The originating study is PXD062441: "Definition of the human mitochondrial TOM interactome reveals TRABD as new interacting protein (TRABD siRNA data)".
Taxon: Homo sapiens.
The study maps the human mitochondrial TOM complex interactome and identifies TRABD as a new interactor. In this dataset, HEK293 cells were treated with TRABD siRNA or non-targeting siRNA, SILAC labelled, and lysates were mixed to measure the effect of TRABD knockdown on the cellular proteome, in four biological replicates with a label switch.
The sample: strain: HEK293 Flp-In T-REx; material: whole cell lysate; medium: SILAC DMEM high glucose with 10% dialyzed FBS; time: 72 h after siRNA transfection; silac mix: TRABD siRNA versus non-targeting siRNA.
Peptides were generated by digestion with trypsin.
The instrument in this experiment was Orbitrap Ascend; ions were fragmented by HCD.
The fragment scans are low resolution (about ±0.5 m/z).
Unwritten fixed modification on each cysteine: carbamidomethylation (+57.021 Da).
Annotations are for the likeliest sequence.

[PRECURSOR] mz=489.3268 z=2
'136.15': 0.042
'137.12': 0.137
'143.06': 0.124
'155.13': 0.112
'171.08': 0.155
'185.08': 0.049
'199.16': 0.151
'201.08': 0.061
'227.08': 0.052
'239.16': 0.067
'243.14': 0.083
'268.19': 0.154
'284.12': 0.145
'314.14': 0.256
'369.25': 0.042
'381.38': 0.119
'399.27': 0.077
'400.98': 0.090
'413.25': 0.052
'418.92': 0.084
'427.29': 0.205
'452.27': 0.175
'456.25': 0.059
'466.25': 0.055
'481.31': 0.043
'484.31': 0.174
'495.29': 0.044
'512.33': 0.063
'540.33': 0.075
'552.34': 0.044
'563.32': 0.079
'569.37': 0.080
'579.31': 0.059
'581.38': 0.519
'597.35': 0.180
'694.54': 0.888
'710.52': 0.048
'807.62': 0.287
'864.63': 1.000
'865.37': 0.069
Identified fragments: 155.13 y1 +K[Label:13C(6)15N(2)] | 268.19 y2 +L | 381.38 y3 +L | 452.27 y4 +A | 581.38 y5 +E | 694.54 y6 +L | 807.62 y7 +L | 864.63 y8 +G | 171.08 b2 +LG | 284.12 b3 +L | 597.35 b6 +LEA | 710.52 b7 +L | 137.12 y1-H2O | 563.32 y5-H2O | 579.31 b6-H2O | 143.06 a2 | 369.25 a4 | 569.37 a6
Shortlist: {"LGLLEALLK[Label:13C(6)15N(2)]": "very strong, 99%"}
Modifications: a heavy SILAC label on K9; Theoretical neutral mass: 976.6412 Da; Precursor error: -2.2 ppm; Explained intensity: 69%; Cleavages seen: 8 of 8; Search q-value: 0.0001; Protein: THO complex subunit 2 (THOC2, Q8NI27); Residues whose order the peaks leave open: none